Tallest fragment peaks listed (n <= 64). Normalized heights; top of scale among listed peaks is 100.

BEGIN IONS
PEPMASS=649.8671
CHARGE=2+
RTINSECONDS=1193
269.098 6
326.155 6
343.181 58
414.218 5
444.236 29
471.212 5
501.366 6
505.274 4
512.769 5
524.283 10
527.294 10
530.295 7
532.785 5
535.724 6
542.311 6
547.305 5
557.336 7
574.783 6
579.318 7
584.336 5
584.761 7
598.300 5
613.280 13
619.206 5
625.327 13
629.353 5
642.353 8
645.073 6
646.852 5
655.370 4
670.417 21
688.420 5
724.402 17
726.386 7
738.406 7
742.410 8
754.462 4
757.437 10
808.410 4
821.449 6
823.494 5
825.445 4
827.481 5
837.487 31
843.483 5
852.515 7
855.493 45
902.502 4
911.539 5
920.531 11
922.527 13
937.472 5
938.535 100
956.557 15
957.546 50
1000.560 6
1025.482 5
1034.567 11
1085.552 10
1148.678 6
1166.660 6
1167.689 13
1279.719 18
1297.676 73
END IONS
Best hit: VTVNQSLLTPLN 99%
Mods: none | Calculated mass: 1297.7242 Da | Precursor error: -3.5 ppm | Neutral mass: 1297.720 Da | Termini: one end was not made by the enzyme | Residues whose order the peaks leave open: V1-Q5, P10-L11
Matched peaks: 524.283 [b5-H2O] | 557.336 [y5] | 670.417 [y6] | 724.402 [b7-H2O] | 742.410 [b7] | 757.437 [y7] | 837.487 [b8-H2O] | 855.493 [b8] | 938.535 [b9-H2O] | 956.557 [b9] | 1148.678 [b11-H2O] | 1166.660 [b11]

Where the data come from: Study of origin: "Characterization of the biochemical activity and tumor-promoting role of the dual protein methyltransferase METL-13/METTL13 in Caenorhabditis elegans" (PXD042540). Species sampled: Caenorhabditis elegans. Protease used: Glu-C.